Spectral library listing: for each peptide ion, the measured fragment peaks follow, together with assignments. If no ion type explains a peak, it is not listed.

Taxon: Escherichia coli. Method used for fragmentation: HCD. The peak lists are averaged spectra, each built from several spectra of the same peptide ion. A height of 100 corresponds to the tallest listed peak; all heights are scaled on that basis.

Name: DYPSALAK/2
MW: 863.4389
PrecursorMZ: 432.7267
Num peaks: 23
129.101 7 y1-H2O
130.085 3 y1-NH3
136.074 17 imm. Y
147.111 7 y1
157.096 2 int(PS-CO)
159.075 1 int(SA)
167.080 1 int(PS-H2O)
185.090 4 int(PS)
200.138 1 y2-H2O
218.146 7 y2
238.116 7 int(PSA-H2O)
251.100 100 a2
256.126 15 int(PSA)
272.158 3 int(SAL)
279.095 3 b2
293.679 29 y6++
331.231 5 y3
369.209 12 int(PSAL)
402.267 6 y4
440.246 7 int(PSALA)
489.299 16 y5
568.340 3 y6-H2O
586.350 60 y6
Match confidence: secure

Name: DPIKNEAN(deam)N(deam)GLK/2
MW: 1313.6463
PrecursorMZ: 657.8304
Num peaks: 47
101.107 3 imm. K
102.055 13 imm. E
129.102 100 y1-H2O
130.086 34 y1-NH3
143.118 7 int(GL-CO)
147.113 52 y1
171.113 6 int(GL)
183.149 32 int(PI-CO)
185.092 39 a2
195.076 3 b2-H2O
211.143 9 int(PI)
213.087 41 b2
216.098 18 int(NE-CO)
226.083 10 int(NE-H2O)
242.186 8 y2-H2O
244.092 14 int(NE)
260.197 13 y2
288.082 4 int(N(deam)N(deam)G)
298.177 4 a3
308.160 12 b3-H2O
315.130 4 int(NEA)
317.218 42 y3
326.171 11 b3
339.240 3 int(PIK)
372.188 3 int(KNE)
414.236 6 y4-H2O
415.223 4 y4-NH3
432.245 34 y4
443.224 3 int(KNEA)
453.283 3 int(PIKN)
486.738 3 y9-NH3++
495.249 13 y9++
547.271 12 y5
591.308 5 y11-H2O++
600.317 24 y11++
618.309 11 y6
648.822 4 parent-H2O++
649.320 5 parent-NH3++
729.340 3 y7-H2O
747.351 7 y7
768.388 3 b7
844.370 4 y8-NH3
861.395 26 y8
883.413 3 b8
971.480 5 y9-H2O
989.491 19 y9
1102.579 3 y10
Match confidence: secure

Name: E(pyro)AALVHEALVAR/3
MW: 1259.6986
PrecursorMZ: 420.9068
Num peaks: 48
102.055 5 imm. E
110.071 66 imm. H
112.087 5 imm. R-NH3
115.087 7 int(AA-CO)
143.081 3 int(AA)
143.118 10 int(VA-CO)
155.081 39 a2
157.133 25 int(AL-CO)
158.092 10 y1-NH3
171.113 7 int(VA)
175.119 49 y1
183.076 17 b2
185.128 16 int(AL)
185.165 12 int(LV-CO)
209.140 11 int(VH-CO)
213.160 3 int(LV)
226.118 7 a3
229.130 9 y2-NH3
237.135 38 int(VH)
239.114 8 int(HE-CO)
246.156 26 y2
249.098 6 int(HE-H2O)
254.113 4 b3
267.108 19 int(HE)
320.135 4 int(HEA-H2O)
328.197 4 y3-NH3
338.146 5 int(HEA)
339.203 8 a4
345.224 38 y3
350.218 7 int(LVH)
366.177 13 int(VHE)
367.198 5 b4
398.227 100 y7++
437.214 4 int(VHEA)
438.756 5 y8-H2O++
447.761 29 y8++
458.308 21 y4
479.262 3 int(LVHE)
504.303 11 y9++
529.345 46 y5
539.822 10 y10++
603.324 5 b6
640.378 5 y6-H2O
658.388 83 y6
732.367 11 b7
795.446 23 y7
803.404 9 b8
894.515 4 y8
Match confidence: secure

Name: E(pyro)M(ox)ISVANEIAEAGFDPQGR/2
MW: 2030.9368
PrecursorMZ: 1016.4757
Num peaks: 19
175.120 13 y1
232.141 5 y2
315.131 5 int(ANE)
360.157 7 int(FDP)
457.252 100 y4
572.279 10 y5
719.346 6 y6
776.370 29 y7
847.407 26 y8
976.448 21 y9
1047.486 47 y10
1160.571 28 y11
1289.618 11 y12
1290.606 5 y12 isotope
1403.655 27 y13
1474.694 40 y14
1573.772 7 y15
1574.751 4 y15 isotope
1660.792 10 y16
Match confidence: secure